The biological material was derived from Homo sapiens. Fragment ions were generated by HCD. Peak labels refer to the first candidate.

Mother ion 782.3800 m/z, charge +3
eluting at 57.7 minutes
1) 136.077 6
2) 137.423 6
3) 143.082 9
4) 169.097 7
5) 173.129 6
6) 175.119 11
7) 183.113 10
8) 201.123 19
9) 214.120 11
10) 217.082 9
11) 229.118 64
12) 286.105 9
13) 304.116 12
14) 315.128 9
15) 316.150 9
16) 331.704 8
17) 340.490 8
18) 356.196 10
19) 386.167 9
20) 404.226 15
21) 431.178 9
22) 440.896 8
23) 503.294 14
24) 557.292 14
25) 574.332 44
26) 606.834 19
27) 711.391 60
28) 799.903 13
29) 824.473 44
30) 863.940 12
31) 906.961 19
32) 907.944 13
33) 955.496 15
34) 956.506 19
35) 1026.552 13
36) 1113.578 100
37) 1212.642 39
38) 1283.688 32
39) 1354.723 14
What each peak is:
* 175.12 = y1 +R
* 404.23 = y4 +AAS
* 503.29 = y5 +V
* 574.33 = y6 +A
* 711.39 = y7 +H
* 356.20 = y7²⁺
* 824.47 = y8 +L
* 1026.55 = y10 +AM
* 1113.58 = y11 +S
* 557.29 = y11²⁺
* 1212.64 = y12 +V
* 606.83 = y12²⁺
* 1283.69 = y13 +A
* 1354.72 = y14 +A
* 906.96 = y19²⁺
* 229.12 = b2 +LD
* 316.15 = b3 +S
* 431.18 = b4 +D
* 201.12 = a2
* 143.08 = int. AA
* 217.08 = int. DT
* 286.11 = int. SDT-H2O
* 304.12 = int. SDT
* 315.13 = int. AEN
* 386.17 = int. AENA
Peptide: LDSDTSGAENAAVSAMLHAVAASR isolated at M+1, 0.90
PTMs: none | Calculated mass: 2343.1125 Da | Cleavages seen: 15 of 23 | Protein: Coiled-coil domain-containing protein 97 (CCDC97, Q96F63) | Protein positions: 51-74 | Species: Homo sapiens | Residues the ladder does not order: L1-D2, S6-N10, A15-M16, A21-S23